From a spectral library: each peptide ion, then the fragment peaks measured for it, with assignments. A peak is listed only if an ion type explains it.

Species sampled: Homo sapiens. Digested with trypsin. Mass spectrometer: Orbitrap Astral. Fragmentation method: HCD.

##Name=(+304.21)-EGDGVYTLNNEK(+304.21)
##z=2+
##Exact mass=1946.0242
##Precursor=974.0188
n & mz & RA (%) & Annotation \\
1 & 305.213 & 39.4 & tag ion \\
2 & 358.136 & 12.0 & int(NNE) \\
3 & 406.259 & 28.9 & a1 \\
4 & 434.257 & 63.3 & b1 \\
5 & 443.224 & 13.7 & int(TLNN) \\
6 & 451.319 & 26.7 & y1 \\
7 & 491.288 & 14.1 & b2 \\
8 & 580.362 & 36.1 & y2 \\
9 & 606.303 & 100.0 & b3 \\
10 & 663.332 & 10.3 & b4 \\
11 & 744.397 & 15.4 & b5-H2O \\
12 & 897.467 & 10.3 & a6 \\
13 & 921.540 & 34.1 & y5 \\
14 & 925.460 & 16.9 & b6 \\
15 & 1008.501 & 17.5 & b7-H2O \\
16 & 1022.582 & 10.2 & y6 \\
17 & 1026.501 & 55.1 & b7 \\
18 & 1139.591 & 9.0 & b8 \\
19 & 1185.647 & 13.6 & y7 \\
20 & 1253.636 & 14.2 & b9 \\
Probability: 99%